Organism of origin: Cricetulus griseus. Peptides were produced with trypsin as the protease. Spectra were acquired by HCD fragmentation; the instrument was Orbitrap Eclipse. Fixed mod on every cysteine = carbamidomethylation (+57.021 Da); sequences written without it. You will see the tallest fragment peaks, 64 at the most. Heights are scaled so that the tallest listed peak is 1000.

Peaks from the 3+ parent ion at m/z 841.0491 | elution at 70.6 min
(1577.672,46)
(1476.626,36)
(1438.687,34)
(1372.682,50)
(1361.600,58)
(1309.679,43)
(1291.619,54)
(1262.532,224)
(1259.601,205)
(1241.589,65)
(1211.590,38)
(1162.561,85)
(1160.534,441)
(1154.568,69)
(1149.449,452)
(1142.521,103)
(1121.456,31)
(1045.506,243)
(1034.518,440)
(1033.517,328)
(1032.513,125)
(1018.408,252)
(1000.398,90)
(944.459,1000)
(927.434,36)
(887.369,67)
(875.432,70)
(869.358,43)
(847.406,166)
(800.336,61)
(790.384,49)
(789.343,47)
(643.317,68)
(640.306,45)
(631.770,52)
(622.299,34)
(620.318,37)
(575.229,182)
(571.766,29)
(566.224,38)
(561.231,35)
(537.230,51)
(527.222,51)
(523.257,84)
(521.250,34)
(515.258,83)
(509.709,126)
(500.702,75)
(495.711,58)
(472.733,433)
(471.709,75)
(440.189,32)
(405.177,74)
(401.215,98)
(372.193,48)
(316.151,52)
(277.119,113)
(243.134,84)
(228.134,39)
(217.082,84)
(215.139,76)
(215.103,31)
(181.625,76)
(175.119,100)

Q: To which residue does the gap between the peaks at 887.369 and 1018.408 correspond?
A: The difference is 131.039, which corresponds to methionine (M), residue mass 131.040.

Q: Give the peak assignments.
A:
175.12: y1
215.10: int VD
217.08: int DT
316.15: int VDT
401.22: y3
440.19: b4
472.73: y8(2+)
500.70: b9-H2O(2+)
509.71: b9(2+)
515.26: y4
523.26: y9(2+)
527.22: b5
566.22: b10-H2O(2+)
571.77: y10-H2O(2+)
575.23: b10(2+)
622.30: b6-H2O
631.77: b11(2+)
640.31: b6
643.32: y5
789.34: b14(2+)
790.38: y6
800.34: b7
847.41: y7
869.36: b8-H2O
887.37: b8
927.43: y8-NH3
944.46: y8
1000.40: b9-H2O
1018.41: b9
1045.51: y9
1121.46: a10
1142.52: y10-H2O
1149.45: b10
1160.53: y10
1241.59: y11-H2O
1259.60: y11
1262.53: b11
1361.60: b12
1372.68: y12
1476.63: b13
1577.67: b14

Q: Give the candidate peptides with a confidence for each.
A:
#1 SSQHSLCSMMIVDTPGFQNPER - high

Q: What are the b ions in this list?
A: b4, b5, b6, b7, b8, b9, b10, b11, b12, b13 and b14.

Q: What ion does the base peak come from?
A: The peak at m/z 944.459 comes from y8, that is, the last 8 residues (PGFQNPER), charge 1+.

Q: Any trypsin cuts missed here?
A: Missed sites: 0.